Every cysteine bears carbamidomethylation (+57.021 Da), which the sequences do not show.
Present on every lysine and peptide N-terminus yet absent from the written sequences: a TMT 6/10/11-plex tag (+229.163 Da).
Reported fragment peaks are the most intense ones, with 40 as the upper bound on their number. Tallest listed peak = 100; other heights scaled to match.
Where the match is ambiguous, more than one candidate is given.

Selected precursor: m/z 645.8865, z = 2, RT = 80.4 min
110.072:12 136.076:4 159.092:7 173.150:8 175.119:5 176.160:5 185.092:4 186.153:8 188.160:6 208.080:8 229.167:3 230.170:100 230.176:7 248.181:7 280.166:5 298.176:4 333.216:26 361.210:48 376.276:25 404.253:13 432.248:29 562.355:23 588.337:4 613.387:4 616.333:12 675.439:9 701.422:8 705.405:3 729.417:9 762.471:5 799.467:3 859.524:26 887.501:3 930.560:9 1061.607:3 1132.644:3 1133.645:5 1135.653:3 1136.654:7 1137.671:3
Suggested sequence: MAPSLWK, 99%
PTMs: only the fixed ones
Formula: C55[13C]8H101N11[15N]2O13S
Calculated monoisotopic mass: 1289.7572 Da
Error: +1.0 ppm
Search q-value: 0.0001
From protein: ER membrane protein complex subunit 5 (MMGT1, Q8N4V1)
Protein positions: 1-7
Taxon: Homo sapiens
Matched peaks:
159.092: Imm-W
185.092: PS internal
230.170: intact tag
280.166: PSL-H2O internal
298.176: PSL internal
333.216: a1
361.210: b1
376.276: y1
404.253: a2
432.248: b2
562.355: y2
588.337: a4
616.333: b4
675.439: y3
701.422: a5
729.417: b5
762.471: y4
859.524: y5
930.560: y6

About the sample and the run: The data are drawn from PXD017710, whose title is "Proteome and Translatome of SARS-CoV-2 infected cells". The biological material was derived from Homo sapiens. Digestion of the proteins employed trypsin. MS2 spectra: HCD, acquired on Q Exactive HF.